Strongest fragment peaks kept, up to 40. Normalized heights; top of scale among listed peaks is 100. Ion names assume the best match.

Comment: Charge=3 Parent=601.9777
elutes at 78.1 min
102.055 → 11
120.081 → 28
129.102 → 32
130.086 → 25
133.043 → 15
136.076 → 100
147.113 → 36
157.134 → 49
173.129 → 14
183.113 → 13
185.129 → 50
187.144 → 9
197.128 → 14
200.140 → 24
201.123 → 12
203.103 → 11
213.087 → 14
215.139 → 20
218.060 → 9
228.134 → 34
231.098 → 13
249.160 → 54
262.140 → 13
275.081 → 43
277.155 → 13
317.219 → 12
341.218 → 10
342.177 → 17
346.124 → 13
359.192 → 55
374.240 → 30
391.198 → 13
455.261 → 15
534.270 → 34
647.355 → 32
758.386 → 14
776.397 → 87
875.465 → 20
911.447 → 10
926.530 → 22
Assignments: imm. E 102.06; y1-H2O 129.10; y1-NH3 130.09; imm. C(cam) 133.04; y1 147.11; a2 157.13; b2 185.13; internal-GGL 228.13; internal-C(cam)GG 275.08; y3 317.22; internal-TED 346.12; y4 374.24; y5 534.27; y6 647.36; y7-H2O 758.39; y7 776.40; y8 875.47; b9-H2O 911.45
First choice: IALTEDANTVELC(cam)GGLK - very high
Mods: carbamidomethylation on C13
Molecular formula: C76H130N20O28S
Calculated monoisotopic mass: 1802.9084 Da
Matched intensity: 52%
Bond coverage: 8 of 16
Organism: Brugia malayi

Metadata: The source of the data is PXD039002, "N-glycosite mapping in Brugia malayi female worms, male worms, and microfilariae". The sample material stems from Brugia malayi. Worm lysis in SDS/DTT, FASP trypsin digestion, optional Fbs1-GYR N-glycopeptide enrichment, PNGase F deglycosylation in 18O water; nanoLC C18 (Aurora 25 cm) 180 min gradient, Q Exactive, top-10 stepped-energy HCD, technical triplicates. Experimental condition: material: microfilariae; time: microfilariae; treatment: PNGase F deglycosylation in 18O water; extract: total tryptic peptides (no enrichment). The protease used was trypsin. How were the spectra acquired? On Q Exactive, using HCD.